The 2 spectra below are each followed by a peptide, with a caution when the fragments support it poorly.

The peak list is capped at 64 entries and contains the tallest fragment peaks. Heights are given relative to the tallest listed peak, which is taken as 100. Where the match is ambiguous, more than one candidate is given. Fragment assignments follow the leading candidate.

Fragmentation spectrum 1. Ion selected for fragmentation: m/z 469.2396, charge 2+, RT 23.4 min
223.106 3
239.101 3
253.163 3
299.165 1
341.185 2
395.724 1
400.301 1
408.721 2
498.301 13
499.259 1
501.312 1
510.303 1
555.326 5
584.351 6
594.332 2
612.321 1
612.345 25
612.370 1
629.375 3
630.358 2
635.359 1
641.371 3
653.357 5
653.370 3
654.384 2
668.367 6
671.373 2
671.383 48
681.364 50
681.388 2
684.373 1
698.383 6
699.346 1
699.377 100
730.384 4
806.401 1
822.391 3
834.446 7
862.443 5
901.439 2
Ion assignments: 239.10 [y2 +YG], 498.30 [b4], 555.33 [b5 +G], 612.35 [b6 +G], 699.38 [b7 +S], 862.44 [b8 +Y], 253.16 [b2-NH3], 594.33 [b6-H2O], 681.36 [b7-H2O], 341.19 [b7-H2O++], 584.35 [a6], 671.38 [a7], 834.45 [a8]
Top candidate: IRLDGGSYG - low, 50% / IRIDGGSYG - low, 50%
These differ only by I and L, which have the same mass.

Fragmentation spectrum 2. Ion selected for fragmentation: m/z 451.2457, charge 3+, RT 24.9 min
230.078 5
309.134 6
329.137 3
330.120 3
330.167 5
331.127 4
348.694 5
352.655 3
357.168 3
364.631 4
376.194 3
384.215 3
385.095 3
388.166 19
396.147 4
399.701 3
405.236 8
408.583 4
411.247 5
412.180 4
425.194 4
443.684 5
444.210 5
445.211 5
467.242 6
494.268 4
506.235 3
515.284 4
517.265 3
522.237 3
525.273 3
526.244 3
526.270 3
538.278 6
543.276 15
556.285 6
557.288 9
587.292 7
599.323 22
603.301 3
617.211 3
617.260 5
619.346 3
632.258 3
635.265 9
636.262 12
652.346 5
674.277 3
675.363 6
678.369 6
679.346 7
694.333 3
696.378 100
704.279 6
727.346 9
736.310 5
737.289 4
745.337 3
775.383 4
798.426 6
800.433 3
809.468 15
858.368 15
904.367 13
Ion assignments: 411.25 [y3 +VHR], 599.32 [y5 +ST], 696.38 [y6 +P], 348.69 [y6++], 809.47 [y7 +L], 405.24 [y7++], 330.17 [b3 +LTN(deam)], 444.21 [b4 +N], 543.28 [b5 +V], 678.37 [y6-H2O], 525.27 [b5-H2O], 515.28 [a5], 230.08 [internal-N(deam)N], 331.13 [internal-TN(deam)N]
Top candidate: LTN(deam)NVLPSTVHR - medium, 80% / LTNN(deam)VLPSTVHR - very low, 10%
Same sequence; the site is what is uncertain.
Source protein: 2-oxoglutarate-dependent ethylene/succinate-forming enzyme (CCNA_00200, A0A0H3C4P2) | Position in protein: 237-248 | Species: Caulobacter vibrioides

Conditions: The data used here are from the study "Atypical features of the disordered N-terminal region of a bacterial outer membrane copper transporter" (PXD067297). Source organism: Caulobacter vibrioides NA1000. The sample: strain: NA1000; medium: PYE. The proteins underwent trypsin digestion. Data acquired on timsTOF Pro.